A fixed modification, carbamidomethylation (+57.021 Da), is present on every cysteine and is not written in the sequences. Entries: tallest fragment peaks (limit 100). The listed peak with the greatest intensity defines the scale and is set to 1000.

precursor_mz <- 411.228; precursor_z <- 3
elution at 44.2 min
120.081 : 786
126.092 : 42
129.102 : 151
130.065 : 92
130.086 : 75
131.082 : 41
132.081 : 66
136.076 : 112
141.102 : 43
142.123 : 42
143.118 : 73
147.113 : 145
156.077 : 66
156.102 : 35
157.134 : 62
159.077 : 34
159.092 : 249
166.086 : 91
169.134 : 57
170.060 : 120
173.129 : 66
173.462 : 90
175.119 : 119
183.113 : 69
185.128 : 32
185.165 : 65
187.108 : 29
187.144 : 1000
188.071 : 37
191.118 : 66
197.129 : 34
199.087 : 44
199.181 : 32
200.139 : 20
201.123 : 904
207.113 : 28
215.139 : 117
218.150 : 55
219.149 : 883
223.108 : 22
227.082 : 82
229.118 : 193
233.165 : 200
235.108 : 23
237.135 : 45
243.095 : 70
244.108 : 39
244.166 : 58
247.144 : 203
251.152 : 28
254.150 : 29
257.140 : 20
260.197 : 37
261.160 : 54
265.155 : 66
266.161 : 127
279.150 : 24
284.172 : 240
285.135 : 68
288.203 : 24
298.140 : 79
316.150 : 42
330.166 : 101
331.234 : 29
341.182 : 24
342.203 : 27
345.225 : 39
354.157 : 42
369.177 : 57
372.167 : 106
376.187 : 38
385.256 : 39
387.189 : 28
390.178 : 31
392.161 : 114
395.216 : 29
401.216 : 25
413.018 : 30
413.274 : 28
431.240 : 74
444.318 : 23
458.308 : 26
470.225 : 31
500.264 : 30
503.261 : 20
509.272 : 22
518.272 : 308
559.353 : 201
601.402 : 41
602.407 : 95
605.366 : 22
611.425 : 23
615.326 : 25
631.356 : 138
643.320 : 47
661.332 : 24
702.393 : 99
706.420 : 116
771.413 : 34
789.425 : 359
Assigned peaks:
ion	m/z
y1	147.113
y2	284.172
y3	431.240
y4	518.272
y5	631.356
y6	702.393
y7	789.425
y7^2+	395.216
y9^2+	509.272
b2	215.139
b3	330.166
y1-H2O	129.102
y1-NH3	130.086
y2-H2O	266.161
y4-H2O	500.264
y7-H2O	771.413
b2-H2O	197.129
a2	187.144
internal-DIS-H2O	298.140
internal-DIS	316.150
internal-LDI	342.203
internal-SFH-H2O	354.157
internal-SFH	372.167
internal-DISA	387.189
immonium F	120.081
Call: TLDISAISFHK (firm)
Modified residues: none | Chemical formula: C56H90N14O17 | Calculated monoisotopic mass: 1230.6608 Da | Share of listed intensity explained: 40% | Cleavages seen: 9 of 10 | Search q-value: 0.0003 | Observed mass: 1230.662 Da

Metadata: Benchmarking of proteomic stable isotope probing: peptides from E. coli grown with defined 13C enrichment (2%, 5%, 50%) were spiked into mouse fecal microbiome peptides at 10:1 or 100:1 ratios, in triplicate. The aim was to assess detection and atom% quantification of labeled peptides in a complex community background. Conditions of this sample: organism: mouse gut microbiome with Escherichia coli spike-in; material: feces peptides spiked with E. coli peptides; treatment: 13C-labeled E. coli peptide spike-in; dose: 2 atom% 13C. Peptides were produced with trypsin as the protease. MS/MS on Orbitrap Fusion, fragmentation by HCD.